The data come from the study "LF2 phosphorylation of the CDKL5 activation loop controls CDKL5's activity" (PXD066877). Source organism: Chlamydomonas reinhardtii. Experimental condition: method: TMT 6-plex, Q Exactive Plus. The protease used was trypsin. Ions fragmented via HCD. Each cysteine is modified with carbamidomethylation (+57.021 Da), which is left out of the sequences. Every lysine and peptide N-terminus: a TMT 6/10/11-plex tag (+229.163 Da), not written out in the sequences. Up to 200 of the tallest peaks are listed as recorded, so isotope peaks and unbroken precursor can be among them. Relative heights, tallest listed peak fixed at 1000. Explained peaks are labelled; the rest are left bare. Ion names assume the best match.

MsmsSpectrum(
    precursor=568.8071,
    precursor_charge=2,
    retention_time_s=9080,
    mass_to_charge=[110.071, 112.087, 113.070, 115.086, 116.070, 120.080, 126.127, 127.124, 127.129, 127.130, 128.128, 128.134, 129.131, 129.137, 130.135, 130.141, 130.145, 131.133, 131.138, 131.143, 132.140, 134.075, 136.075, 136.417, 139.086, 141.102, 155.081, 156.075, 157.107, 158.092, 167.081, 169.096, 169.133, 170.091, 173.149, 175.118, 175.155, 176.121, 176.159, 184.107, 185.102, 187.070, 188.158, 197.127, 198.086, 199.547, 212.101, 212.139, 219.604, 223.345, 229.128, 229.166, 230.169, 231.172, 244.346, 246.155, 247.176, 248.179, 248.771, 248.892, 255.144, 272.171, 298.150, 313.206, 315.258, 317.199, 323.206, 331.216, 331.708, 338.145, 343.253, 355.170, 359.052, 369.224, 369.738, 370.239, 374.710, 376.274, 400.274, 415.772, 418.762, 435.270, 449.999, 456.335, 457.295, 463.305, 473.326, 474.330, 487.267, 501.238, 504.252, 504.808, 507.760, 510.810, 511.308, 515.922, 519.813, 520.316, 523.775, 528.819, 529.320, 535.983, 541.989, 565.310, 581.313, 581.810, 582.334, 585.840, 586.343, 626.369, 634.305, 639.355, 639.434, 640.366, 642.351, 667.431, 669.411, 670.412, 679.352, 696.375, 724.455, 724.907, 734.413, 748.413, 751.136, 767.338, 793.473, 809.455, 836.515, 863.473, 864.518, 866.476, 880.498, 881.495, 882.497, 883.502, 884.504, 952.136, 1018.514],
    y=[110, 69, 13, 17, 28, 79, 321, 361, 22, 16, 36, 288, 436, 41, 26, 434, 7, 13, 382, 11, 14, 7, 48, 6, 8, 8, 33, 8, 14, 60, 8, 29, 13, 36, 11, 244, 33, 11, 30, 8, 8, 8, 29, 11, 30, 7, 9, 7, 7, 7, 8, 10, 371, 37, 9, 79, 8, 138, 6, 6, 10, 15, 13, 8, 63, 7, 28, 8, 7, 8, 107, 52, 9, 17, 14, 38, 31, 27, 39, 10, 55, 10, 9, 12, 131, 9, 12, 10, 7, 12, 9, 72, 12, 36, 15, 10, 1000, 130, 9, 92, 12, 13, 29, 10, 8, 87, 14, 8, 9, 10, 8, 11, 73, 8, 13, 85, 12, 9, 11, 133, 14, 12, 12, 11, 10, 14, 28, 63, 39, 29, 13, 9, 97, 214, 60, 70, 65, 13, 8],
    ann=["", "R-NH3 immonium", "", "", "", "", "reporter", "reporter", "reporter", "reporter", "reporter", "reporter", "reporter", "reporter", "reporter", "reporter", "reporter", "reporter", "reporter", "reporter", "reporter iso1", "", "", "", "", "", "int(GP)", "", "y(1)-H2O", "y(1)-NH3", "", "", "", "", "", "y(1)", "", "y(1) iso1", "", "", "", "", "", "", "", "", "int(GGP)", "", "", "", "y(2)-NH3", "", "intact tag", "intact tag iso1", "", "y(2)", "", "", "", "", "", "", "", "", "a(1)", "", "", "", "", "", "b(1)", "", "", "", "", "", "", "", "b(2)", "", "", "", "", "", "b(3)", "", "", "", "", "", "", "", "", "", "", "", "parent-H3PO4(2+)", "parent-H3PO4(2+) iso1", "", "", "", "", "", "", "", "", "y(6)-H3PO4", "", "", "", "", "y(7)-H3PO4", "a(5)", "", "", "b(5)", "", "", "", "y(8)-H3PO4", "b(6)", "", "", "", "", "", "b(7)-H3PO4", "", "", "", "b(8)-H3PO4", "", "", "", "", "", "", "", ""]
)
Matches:
1. LGGPLGS[Phospho]AR - 0.99
Monoisotopic mass: 1135.5954 Da; Error: +3.8 ppm; Species: Chlamydomonas reinhardtii; Neutral mass: 1135.600 Da; Order taken from the database: P4-L5